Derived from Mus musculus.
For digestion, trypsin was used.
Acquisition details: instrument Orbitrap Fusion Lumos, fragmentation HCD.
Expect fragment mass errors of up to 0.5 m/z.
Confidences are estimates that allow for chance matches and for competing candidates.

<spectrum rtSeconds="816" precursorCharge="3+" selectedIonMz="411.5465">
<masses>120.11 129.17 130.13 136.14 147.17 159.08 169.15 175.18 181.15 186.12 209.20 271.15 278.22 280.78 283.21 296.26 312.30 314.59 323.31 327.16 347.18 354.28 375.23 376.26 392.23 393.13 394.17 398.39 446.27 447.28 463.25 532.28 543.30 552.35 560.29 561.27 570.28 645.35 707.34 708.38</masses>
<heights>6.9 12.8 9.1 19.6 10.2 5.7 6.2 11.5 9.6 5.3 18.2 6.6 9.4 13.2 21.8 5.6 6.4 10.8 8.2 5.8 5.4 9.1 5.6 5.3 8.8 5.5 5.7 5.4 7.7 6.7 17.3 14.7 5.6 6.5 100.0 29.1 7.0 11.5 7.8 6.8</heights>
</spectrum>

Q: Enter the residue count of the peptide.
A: Residue count: 11.

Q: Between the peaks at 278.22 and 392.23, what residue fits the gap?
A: The observed gap, 114.01, agrees with the residue mass of asparagine (N), 114.04.

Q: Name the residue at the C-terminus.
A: It is lysine (K).

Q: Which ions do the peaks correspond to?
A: y1 +K at 147.17; y2 +M at 278.22; y3 +N at 392.23; y4 +A at 463.25; y7++ +NLP at 394.17; y1-H2O at 129.17; y3-NH3 at 375.23; b2-NH3 at 271.15; y5++ or b5++ at 280.78; y5 or b5 at 560.29

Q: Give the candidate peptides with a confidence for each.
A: MRTGNLPANMK
Posterior probability: 0.99
Alternatives: none

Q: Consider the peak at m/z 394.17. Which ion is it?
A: m/z 394.17 represents y7++, namely the last 7 residues (NLPANMK), charge 2+.